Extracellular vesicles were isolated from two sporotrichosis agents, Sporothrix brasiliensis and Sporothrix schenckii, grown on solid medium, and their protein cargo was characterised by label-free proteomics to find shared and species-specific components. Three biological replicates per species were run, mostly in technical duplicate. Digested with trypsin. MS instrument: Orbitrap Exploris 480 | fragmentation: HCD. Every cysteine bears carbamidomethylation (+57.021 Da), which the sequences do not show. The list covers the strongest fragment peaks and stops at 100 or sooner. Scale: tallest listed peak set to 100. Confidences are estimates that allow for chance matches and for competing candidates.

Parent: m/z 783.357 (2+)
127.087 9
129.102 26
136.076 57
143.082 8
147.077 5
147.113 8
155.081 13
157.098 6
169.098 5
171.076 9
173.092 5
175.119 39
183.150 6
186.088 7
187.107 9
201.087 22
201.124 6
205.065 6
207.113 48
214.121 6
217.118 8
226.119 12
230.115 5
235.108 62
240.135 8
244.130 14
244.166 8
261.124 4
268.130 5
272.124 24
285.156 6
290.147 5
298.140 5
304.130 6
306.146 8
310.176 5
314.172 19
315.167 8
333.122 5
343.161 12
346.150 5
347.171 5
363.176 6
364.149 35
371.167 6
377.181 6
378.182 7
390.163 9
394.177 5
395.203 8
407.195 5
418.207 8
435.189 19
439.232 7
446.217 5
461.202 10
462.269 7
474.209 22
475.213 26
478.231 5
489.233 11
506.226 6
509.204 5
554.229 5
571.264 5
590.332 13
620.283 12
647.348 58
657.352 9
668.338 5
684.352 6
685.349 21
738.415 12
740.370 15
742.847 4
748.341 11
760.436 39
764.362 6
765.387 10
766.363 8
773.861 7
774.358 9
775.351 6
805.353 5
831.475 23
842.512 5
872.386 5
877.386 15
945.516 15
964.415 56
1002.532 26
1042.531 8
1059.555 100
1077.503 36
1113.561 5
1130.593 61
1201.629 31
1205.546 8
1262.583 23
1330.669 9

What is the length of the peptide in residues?
The peptide is 14 residues long.

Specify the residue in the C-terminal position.
R, arginine.

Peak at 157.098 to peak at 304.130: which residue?
A difference of 147.032 is observed; it matches methionine (M) with oxidation, residue mass 147.035.

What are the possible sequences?
VGM(+15.99)GQLSEQMAQDR
How sure: 0.99

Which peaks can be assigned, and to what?
y1 (175.119) | y2 (290.147) | y3 (418.207) | y4 (489.233) | y5 (620.283) | y6 (748.341) | y7 (877.386) | y8 (964.415) | y9 (1077.503) | y10 (1205.546) | y11 (1262.583) | b2 (157.098) | b3 (304.130) | b3-CH4SO (240.135) | a2 (129.102) | precursor-H2O^2+ (774.358)

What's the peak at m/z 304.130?
m/z 304.130 is identified as b3, representing the first 3 residues (VGM), charge 1+.

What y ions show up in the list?
y1, y2, y3, y4, y5, y6, y7, y8, y9, y10 and y11.